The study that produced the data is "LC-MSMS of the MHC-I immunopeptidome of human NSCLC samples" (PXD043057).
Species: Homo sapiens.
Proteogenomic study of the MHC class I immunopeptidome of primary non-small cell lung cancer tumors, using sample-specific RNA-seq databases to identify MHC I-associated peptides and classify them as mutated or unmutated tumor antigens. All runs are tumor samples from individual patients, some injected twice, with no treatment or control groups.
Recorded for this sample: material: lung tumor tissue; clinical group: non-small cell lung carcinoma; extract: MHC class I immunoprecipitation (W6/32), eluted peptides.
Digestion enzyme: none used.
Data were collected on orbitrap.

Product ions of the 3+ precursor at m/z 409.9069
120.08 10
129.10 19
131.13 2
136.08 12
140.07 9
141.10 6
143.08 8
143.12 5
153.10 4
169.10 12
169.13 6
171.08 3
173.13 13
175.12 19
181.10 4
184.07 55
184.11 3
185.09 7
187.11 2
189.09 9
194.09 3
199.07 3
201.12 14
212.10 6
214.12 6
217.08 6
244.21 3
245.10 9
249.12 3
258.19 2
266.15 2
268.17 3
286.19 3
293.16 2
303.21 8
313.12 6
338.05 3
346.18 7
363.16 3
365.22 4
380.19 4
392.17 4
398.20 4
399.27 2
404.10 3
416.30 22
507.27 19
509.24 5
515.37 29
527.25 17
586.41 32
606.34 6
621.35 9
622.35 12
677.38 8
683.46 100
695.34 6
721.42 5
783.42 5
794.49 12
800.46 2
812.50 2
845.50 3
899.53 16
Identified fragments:
ion	m/z
PA-CO internal	141.10
PA internal	169.10
TV-CO internal	173.13
y1	175.12
VS internal	187.11
SE-CO internal	189.09
SE-H2O internal	199.07
TV internal	201.12
b2-H2O	212.10
SE internal	217.08
y4^2	258.19
PAV internal	268.17
y2-NH3	286.19
y2	303.21
b4-H2O	398.20
y3-NH3	399.27
y3	416.30
y4	515.37
b5-H2O	527.25
y5	586.41
y6	683.46
b7-H2O	695.34
y7-H2O	794.49
y7	812.50
y8	899.53
Best candidate: QTVSEPAVIKR
Confidence in the match: 0.99
Next best: -
Formula: C53H94N16O17 | Monoisotopic mass: 1226.6983 Da | Error: +0.5 ppm | Matched intensity: 55% | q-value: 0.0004 | Precursor neutral mass: 1226.699 Da